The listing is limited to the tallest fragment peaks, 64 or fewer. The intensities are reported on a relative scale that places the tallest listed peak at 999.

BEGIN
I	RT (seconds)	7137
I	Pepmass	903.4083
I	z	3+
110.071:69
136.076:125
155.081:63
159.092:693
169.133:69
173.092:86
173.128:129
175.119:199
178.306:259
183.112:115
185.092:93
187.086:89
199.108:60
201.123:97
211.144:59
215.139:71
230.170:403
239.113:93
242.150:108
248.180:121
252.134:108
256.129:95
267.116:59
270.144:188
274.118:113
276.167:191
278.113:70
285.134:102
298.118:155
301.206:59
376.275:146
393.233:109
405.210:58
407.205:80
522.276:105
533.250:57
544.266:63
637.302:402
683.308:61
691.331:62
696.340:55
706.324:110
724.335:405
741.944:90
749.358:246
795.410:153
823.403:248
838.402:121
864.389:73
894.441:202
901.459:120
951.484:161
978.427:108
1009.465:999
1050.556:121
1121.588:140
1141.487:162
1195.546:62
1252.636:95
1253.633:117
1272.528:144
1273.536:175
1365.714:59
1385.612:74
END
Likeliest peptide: (tmt)-YEDSVADWQIMYNDASWETR
Match confidence: almost certain, 99%
Other contenders: none found
PTMs: a TMT 6/10/11-plex tag on the N-terminus
Chemical formula: C117[13C]4H171N28[15N]O40S
Precursor error: -1.2 ppm
Explained intensity: 61%
Source protein: Neutral ceramidase (Asah2, Q9JHE3)
Position in protein: 675-694
Organism: Mus musculus
Residues whose order the peaks leave open: A15-W17
Identified fragments: 136.08 [Imm-Y], 159.09 [Imm-W], 175.12 [y(1)], 230.17 [intact tag], 242.15 [int QI], 274.12 [int SW], 276.17 [y(2)], 278.11 [int YN], 393.23 [b(1)], 405.21 [y(3)], 522.28 [b(2)], 637.30 [b(3)], 696.34 [a(4)], 706.32 [b(4)-H2O], 724.34 [b(4)], 749.36 [y(6)], 795.41 [a(5)], 823.40 [b(5)], 864.39 [y(7)], 894.44 [b(6)], 978.43 [y(8)], 1009.47 [b(7)], 1141.49 [y(9)], 1195.55 [b(8)], 1272.53 [y(10)], 1273.54 [y(10) 13C], 1385.61 [y(11)]

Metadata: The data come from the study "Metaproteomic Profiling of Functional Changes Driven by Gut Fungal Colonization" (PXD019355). Species of origin: Mus musculus. Sample details: material: jejunal tissue. Digestion: trypsin. Instrument: Orbitrap Fusion Lumos (fragmentation by HCD).